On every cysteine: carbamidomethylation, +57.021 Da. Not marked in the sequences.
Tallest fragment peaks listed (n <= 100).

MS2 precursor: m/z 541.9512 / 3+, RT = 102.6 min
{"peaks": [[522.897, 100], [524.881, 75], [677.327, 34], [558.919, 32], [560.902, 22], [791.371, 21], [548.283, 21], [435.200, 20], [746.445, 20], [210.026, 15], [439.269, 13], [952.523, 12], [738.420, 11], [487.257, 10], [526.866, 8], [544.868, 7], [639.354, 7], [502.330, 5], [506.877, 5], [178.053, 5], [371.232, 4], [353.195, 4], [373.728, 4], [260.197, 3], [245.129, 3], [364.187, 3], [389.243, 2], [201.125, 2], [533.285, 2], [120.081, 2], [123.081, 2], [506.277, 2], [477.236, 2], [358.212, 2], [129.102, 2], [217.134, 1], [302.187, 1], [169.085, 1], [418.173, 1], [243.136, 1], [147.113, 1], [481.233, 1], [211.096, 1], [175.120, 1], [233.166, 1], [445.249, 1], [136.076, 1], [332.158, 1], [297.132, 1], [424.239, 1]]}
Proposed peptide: RYDLENSPFIELK
Confidence: 0.99
Other candidates: n/a
Modifications: none | Calculated mass: 1622.8304 Da | Precursor error: +0.8 ppm | Matched intensity: 31% | Protein: Phospholipid/glycerol acyltransferase domain-containing protein (CHLRE_05g248150v5, A0A2K3DS05) | Location: 17-29 | Measured neutral mass: 1622.832 Da | Order not fixed by the main ion series: R1-D3, P8-F9
Explained peaks: {"immonium F": 120.081, "y1-H2O": 129.102, "immonium Y": 136.076, "y1": 147.113, "y2": 260.197, "internal PFI": 358.212, "y3-H2O": 371.232, "y6++": 373.728, "y3": 389.243, "b3-NH3": 418.173, "b3": 435.200, "internal SPFI": 445.249, "internal PFIE": 487.257, "y4": 502.330, "b4": 548.283, "b5": 677.327, "y6": 746.445, "b6": 791.371}

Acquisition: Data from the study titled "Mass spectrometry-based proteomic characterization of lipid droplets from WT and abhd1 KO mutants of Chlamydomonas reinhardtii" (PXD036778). Sample origin: Chlamydomonas reinhardtii. Lipid droplets isolated by sucrose gradient flotation from French-press lysed N-starved cells, detergent and salt washed, trypsin digested, nanoLC-MS/MS on Q Exactive HF, label-free. Recorded for this sample: material: isolated lipid droplets; treatment: nitrogen starvation; genotype: abhd1-1 knockout. Proteins were digested with trypsin. Instrument for these spectra: Q Exactive HF.